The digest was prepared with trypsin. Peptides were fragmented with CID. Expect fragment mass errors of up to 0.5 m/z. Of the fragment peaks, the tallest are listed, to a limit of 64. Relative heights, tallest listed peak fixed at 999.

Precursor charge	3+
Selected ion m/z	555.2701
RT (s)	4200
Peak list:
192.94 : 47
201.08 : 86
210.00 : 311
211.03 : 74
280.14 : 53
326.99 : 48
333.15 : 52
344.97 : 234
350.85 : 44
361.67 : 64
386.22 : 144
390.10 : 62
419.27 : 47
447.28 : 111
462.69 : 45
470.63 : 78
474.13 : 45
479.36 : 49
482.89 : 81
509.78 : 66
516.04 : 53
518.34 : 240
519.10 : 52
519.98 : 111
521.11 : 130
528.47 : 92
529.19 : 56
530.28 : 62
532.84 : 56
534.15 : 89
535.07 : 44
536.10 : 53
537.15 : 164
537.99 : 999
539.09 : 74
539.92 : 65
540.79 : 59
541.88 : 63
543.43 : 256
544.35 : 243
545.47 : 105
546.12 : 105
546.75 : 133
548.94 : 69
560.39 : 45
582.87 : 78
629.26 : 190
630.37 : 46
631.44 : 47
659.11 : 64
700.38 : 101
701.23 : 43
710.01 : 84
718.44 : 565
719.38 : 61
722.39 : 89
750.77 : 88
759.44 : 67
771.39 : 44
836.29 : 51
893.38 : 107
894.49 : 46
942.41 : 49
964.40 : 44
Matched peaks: 201.08 a2, 333.15 y2, 350.85 b7²⁺, 386.22 b8²⁺, 447.28 y7²⁺, 482.89 y8²⁺, 518.34 y9²⁺, 629.26 b6, 630.37 b6 iso1, 700.38 b7, 701.23 b7 iso1, 718.44 y13²⁺, 722.39 y5, 759.44 b14²⁺, 771.39 b8, 836.29 y6, 893.38 y7, 894.49 y7 iso1, 942.41 b10, 964.40 y8
Interpretation: DLTDAIAAGNYPEWK
Conf.: confident, 99%
Molecular formula: C75H110N18O25
Mass error: -0.3 ppm
Intensity explained: 31%
Bonds covered: 8 of 14
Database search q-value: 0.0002
Neutral mass: 1662.788 Da
Order not fixed by the main ion series: D1-L2, T3-I6, Y11-E13